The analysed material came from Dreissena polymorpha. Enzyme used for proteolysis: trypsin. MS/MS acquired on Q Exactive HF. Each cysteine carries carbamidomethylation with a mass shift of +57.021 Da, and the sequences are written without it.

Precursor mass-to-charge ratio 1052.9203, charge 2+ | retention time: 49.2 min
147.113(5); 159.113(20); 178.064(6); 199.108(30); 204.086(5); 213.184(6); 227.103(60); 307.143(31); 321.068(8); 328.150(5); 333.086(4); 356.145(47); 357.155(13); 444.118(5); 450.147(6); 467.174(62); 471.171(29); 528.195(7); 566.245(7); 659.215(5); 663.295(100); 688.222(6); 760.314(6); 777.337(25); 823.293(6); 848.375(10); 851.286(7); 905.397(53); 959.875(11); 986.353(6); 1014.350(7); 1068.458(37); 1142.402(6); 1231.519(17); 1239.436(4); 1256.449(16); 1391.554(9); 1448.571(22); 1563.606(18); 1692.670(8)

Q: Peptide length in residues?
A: 18 residues long.

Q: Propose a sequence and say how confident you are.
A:
* SVPEEN(+0.98)GCYYGANPVCCK, probability 0.99

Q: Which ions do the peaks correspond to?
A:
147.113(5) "y1"; 159.113(20) "a2"; 178.064(6) "unassigned"; 199.108(30) "PE-CO internal"; 204.086(5) "unassigned"; 213.184(6) "unassigned"; 227.103(60) "PE internal"; 307.143(31) "y2"; 321.068(8) "CC internal"; 328.150(5) "unassigned"; 333.086(4) "N(+0.98)GC internal"; 356.145(47) "PEE internal"; 357.155(13) "unassigned"; 444.118(5) "unassigned"; 450.147(6) "y3-NH3"; 467.174(62) "y3"; 471.171(29) "PEEN(+0.98) internal"; 528.195(7) "PEEN(+0.98)G internal"; 566.245(7) "y4"; 659.215(5) "unassigned"; 663.295(100) "y5"; 688.222(6) "PEEN(+0.98)GC internal"; 760.314(6) "y6-NH3"; 777.337(25) "y6"; 823.293(6) "unassigned"; 848.375(10) "y7"; 851.286(7) "unassigned"; 905.397(53) "y8"; 959.875(11) "y16 2+"; 986.353(6) "unassigned"; 1014.350(7) "unassigned"; 1068.458(37) "y9"; 1142.402(6) "unassigned"; 1231.519(17) "y10"; 1239.436(4) "unassigned"; 1256.449(16) "unassigned"; 1391.554(9) "y11"; 1448.571(22) "y12"; 1563.606(18) "y13"; 1692.670(8) "unassigned"

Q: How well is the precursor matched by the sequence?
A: The error is -3.6 ppm, given a calculated m/z of 1052.9241.

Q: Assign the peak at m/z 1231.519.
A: m/z: 1231.519 | Ion: y10 | Description: the last 10 residues (YYGANPVCCK), charge 1+

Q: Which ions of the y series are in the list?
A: y1, y2, y3, y4, y5, y6, y7, y8, y9, y10, y11, y12, y13 and y16.

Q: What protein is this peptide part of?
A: Alpha-2-macroglobulin domain-containing protein (DPMN_187017, A0A9D4DPQ8), residues 247 to 264 (not unique: other genes encoding it, 3).